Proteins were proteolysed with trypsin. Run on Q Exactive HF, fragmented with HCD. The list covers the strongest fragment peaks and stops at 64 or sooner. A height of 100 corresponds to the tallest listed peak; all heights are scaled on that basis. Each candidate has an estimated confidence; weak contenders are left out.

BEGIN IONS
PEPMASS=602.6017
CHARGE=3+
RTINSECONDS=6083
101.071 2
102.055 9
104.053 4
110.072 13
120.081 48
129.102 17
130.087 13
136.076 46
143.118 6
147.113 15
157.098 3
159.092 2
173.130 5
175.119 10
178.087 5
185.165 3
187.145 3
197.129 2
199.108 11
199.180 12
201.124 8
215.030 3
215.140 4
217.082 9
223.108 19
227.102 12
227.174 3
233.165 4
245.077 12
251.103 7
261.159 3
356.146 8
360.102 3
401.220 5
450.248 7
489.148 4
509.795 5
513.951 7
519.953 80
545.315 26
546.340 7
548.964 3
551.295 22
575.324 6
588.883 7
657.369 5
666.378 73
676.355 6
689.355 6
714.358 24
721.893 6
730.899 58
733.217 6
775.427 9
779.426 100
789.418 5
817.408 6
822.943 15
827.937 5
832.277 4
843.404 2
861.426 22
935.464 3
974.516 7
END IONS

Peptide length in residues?
14 residues long.

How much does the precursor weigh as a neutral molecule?
1804.783 Da [(m/z − 1.00728) × 3].

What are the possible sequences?
DEEDEDVLFYTFQR, 99%

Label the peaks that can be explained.
120.081 immonium F
136.076 immonium Y
714.358 y5+
861.426 y6+
551.295 y4+
245.077 b2+
175.119 y1+
102.055 immonium E
217.082 a2+
450.248 y3+
974.516 y7+
733.217 b6+
489.148 b4+
360.102 internal DED
101.071 immonium Q

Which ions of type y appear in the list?
y1, y3, y4, y5, y6 and y7.

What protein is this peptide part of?
Prolyl endopeptidase-like (Prepl, Q8C167), residues 208 to 221.

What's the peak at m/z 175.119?
For m/z 175.119, the assignment is y1+: the last residue (R), charge 1+.